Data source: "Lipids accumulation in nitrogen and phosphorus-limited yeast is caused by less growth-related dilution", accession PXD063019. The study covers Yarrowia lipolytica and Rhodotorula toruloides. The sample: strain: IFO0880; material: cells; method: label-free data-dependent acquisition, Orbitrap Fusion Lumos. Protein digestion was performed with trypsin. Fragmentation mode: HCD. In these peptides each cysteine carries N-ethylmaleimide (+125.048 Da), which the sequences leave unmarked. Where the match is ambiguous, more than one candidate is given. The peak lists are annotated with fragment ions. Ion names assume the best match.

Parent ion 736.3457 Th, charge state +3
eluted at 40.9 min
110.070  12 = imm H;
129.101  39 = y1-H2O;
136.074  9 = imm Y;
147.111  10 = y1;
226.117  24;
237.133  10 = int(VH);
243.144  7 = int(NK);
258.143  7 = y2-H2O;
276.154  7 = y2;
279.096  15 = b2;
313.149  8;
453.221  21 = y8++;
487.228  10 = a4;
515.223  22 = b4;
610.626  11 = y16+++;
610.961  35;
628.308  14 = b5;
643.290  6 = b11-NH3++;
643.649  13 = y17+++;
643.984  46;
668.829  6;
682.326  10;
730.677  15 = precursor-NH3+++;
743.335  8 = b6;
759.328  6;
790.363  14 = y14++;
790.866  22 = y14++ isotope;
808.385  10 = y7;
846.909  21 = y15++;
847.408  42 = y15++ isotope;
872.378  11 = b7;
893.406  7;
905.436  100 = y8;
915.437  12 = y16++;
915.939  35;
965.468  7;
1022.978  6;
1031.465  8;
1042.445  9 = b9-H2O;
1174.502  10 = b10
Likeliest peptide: YDVHIDETSNKPGEQAFEK (confidence 0.99)
Modifications: none
Elemental formula: C96H143N25O35
Error: -1.2 ppm
Protein: Phosphotransferase (FGENESH: predicted gene_2.69, A0A0K3C5R0)
Precursor neutral mass: 2206.015 Da
Specificity: one end was not made by the enzyme
Order not shown by the fragments: Y1-D2, T8-N10, G13-F17